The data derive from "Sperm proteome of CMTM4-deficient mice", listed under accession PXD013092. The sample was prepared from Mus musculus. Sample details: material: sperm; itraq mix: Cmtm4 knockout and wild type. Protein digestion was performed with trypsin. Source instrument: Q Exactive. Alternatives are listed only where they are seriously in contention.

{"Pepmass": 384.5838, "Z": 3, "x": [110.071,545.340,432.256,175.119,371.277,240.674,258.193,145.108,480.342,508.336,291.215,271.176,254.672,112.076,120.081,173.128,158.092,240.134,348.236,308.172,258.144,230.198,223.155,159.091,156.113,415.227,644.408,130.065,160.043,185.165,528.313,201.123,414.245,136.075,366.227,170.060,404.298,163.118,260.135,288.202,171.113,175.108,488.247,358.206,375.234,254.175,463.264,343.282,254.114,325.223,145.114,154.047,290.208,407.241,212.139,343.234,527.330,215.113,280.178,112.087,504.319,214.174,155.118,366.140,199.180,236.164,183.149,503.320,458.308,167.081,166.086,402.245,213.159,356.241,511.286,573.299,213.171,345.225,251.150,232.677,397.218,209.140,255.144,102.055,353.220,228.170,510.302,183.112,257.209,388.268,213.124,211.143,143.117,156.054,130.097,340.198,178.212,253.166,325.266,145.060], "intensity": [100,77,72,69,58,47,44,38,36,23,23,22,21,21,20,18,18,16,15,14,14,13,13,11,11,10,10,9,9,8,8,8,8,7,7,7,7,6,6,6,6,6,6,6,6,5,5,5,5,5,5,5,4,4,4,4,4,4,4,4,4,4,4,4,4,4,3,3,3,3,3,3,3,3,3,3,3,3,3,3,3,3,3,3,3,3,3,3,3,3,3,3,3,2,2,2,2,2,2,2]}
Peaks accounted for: y1 +R (175.12), y2 +I (288.20), y3 +S (375.23), y4 +G (432.26), y5 +L (545.34), y6 +V (644.41), b1 +[iTRAQ4plex]-I (258.19), b2 +L (371.28), b3 +H (508.34), b3(2+) (254.67), y1-17 (158.09), y2-17 (271.18), y3-17 (358.21), y4-18 (414.25), y4-17 (415.23), y5-18 (527.33), y5-17 (528.31), a1 (230.20), a2 (343.28), a3 (480.34), internal LG-28 (143.12), internal GS (145.06), internal LG (171.11), internal SI-28 (173.13), internal SI-18 (183.11), internal VL-28 (185.17), internal SI (201.12), internal VL (213.16), internal LH-28 (223.16), internal LGS-18 (240.13), internal LH (251.15), internal LGS (258.14), internal HVLG (407.24), imm. H (110.07), imm. R-17 (112.09), cleaved tag (145.11)
Potential peptides: {"[iTRAQ4plex]-ILHVLGSIR": 0.99}
Modified residues: an iTRAQ 4-plex tag on the N-terminus; Elemental formula: C50[13C]3H94N15[15N]O12; Calculated monoisotopic mass: 1150.7308 Da; Precursor error: -1.1 ppm; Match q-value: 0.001; Protein's organism: Mus musculus; Residues the ladder does not order: none